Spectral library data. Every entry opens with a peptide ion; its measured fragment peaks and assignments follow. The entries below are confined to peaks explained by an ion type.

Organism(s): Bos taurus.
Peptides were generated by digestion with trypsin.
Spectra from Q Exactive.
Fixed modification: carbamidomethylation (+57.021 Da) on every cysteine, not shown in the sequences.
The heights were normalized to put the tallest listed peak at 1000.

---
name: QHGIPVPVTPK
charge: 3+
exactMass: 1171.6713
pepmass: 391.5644
peaks:
  110.071: 43  # immonium H
  129.102: 274  # y1-H2O
  130.086: 119  # y1-NH3
  147.113: 319  # y1
  226.154: 116  # y2-H2O
  244.166: 538  # y2
  248.115: 45  # b2-H2O
  249.098: 108  # b2-NH3
  267.143: 82  # b5²⁺
  298.175: 153  # int(PVT)
  306.122: 150  # b3-NH3
  323.146: 125  # b3
  345.216: 245  # y3
  408.234: 40  # a4
  418.221: 206  # b4-H2O
  419.200: 276  # b4-NH3
  436.230: 643  # b4
  444.279: 34  # y4
  505.288: 257  # a5
  533.285: 95  # b5
  541.335: 1000  # y5
Est. probability: 99%

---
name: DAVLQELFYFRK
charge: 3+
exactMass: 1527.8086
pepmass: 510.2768
peaks:
  120.081: 735  # immonium F
  129.103: 812  # y1-H2O
  130.087: 79  # y1-NH3
  136.076: 636  # immonium Y
  143.117: 76  # int(AV-CO)
  147.113: 78  # y1
  159.077: 1000  # a2
  171.113: 94  # int(AV)
  185.165: 247  # int(VL-CO)
  187.072: 739  # b2
  213.160: 93  # int(VL)
  242.149: 301  # int(LQ)
  258.108: 108  # int(QE)
  286.138: 195  # b3
  371.192: 268  # int(LQE)
  380.710: 59  # y5²⁺
  450.279: 133  # y3
  556.802: 272  # y8-H2O²⁺
  565.808: 133  # y8²⁺
  613.346: 515  # y4
  622.354: 247  # y9²⁺
  656.328: 53  # b6
  671.868: 98  # y10²⁺
  760.412: 641  # y5
  873.496: 322  # y6
  1002.537: 732  # y7
  1113.584: 651  # y8-NH3
  1130.606: 154  # y8
Est. probability: 99%

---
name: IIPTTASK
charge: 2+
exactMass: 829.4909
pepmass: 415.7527
peaks:
  129.102: 447  # y1-H2O
  130.087: 90  # y1-NH3
  147.113: 89  # y1
  199.181: 673  # a2
  227.176: 158  # b2
  234.144: 61  # y2
  302.670: 285  # y6²⁺
  371.193: 79  # int(PTTA)
  406.226: 153  # y4
  507.276: 93  # y5
  604.331: 1000  # y6
Est. probability: 99%